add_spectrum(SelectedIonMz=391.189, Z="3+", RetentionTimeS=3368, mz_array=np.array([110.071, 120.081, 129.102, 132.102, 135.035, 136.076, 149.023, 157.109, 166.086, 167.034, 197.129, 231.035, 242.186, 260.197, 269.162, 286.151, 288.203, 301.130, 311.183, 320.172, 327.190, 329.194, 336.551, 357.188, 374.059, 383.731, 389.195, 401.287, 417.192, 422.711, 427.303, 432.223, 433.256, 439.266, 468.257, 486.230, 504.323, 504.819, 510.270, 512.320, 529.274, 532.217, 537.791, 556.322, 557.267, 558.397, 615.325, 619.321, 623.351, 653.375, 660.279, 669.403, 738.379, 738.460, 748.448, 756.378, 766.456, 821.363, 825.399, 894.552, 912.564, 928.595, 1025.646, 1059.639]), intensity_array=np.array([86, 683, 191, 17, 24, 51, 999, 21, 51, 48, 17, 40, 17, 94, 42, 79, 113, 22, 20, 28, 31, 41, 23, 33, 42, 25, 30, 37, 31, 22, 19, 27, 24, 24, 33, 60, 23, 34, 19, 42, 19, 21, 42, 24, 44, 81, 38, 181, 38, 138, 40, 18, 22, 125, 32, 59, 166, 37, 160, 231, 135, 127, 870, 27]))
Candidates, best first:
  RYIADHSYF (99%)
Modifications: none | Monoisotopic mass: 1170.5458 Da | Explained intensity: 22% | Cleavages seen: 5 of 8 | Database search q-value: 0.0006 | Measured neutral mass: 1170.545 Da | Order not shown by the fragments: R1-Y2, A4-D5, S7-Y8
Ions assigned: {"y1+ +F": 166.086, "b2+ +RY": 320.172, "b3+ +I": 433.256, "b5+ +AD": 619.321, "b6+ +H": 756.378, "b7-H2O+": 825.399, "imm H": 110.071, "imm F": 120.081, "imm Y": 136.076}
Further peaks fit a co-eluting peptide: FPVRDGKIKL, charge 3, m/z 391.58; its peaks: y1+ 132.102, y2+ 260.197, y5+ 558.397, b5+ 615.325, y8+ 928.595, y9+ 1025.646

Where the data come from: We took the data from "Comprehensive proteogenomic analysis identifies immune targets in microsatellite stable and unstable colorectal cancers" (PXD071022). In terms of species, the sample is from Homo sapiens. Sample conditions: material: primary tumor tissue (large intestine); clinical group: colorectal adenocarcinoma; extract: HLA class I peptides (W6/32 immunoprecipitation). Keep in mind that nobody digested this sample with a protease before measuring it. Mass spectrometer: Orbitrap Ascend.